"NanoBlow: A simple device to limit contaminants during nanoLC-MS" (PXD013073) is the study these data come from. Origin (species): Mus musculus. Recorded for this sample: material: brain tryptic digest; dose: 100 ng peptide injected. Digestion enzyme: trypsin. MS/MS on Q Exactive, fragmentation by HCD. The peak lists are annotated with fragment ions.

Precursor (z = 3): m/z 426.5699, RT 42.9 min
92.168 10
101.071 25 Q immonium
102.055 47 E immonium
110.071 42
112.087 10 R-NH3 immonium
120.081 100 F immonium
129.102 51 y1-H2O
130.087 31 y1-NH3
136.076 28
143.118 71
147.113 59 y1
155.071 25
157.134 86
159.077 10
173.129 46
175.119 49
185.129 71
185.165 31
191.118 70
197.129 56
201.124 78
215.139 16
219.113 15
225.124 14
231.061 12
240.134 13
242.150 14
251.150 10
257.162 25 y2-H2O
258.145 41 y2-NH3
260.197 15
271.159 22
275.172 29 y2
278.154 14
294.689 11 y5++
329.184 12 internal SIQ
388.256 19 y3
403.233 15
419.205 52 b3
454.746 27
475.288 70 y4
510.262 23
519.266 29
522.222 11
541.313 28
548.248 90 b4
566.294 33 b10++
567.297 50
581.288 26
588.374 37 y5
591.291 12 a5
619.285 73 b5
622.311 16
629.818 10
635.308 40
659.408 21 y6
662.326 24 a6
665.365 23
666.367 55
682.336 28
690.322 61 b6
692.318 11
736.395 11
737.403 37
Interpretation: RFDEAALSIQK, 99%
PTMs: none; Calculated monoisotopic mass: 1276.6776 Da; Explained intensity: 43%; Backbone bonds with an ion: 8 of 10; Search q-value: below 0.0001; Measured neutral mass: 1276.688 Da; Residues whose order the peaks leave open: R1-D3